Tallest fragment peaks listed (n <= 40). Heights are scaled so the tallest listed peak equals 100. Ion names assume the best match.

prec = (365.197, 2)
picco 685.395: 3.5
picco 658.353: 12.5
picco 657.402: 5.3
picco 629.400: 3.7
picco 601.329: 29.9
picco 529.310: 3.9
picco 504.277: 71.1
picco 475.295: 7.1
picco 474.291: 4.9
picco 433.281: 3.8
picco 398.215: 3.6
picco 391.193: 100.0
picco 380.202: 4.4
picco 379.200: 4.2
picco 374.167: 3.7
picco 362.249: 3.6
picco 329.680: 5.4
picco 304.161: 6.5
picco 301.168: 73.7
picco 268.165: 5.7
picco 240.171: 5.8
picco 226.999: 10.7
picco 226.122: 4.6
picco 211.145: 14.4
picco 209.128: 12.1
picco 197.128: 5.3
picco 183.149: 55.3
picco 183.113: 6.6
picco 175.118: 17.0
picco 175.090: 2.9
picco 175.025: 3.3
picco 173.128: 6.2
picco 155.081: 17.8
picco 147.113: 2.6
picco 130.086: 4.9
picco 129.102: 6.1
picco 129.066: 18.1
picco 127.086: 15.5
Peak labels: 175.118 (y1), 304.161 (y2), 391.193 (y3), 504.277 (y4), 601.329 (y5), 301.168 (y5(2+)), 658.353 (y6), 329.680 (y6(2+)), 129.066 (b2), 226.122 (b3), 374.167 (y3-NH3), 127.086 (internal GP-CO), 155.081 (internal GP), 183.149 (internal PI-CO), 211.145 (internal PI), 268.165 (internal GPI)
Best match: AGPISER
Confidence: almost certain, 99%
Bonds covered: 6 of 6; Protein match: Splicing factor 3B subunit 4 (SF3B4, Q15427); Residues: 3-9; Organism: Homo sapiens; Residues the ladder does not order: none

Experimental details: Organism: Homo sapiens. Recorded for this sample: treatment: bait: KAT6A-P300 fusion. Digestion was done with trypsin. MS instrument: Orbitrap Exploris 480 | fragmentation: HCD.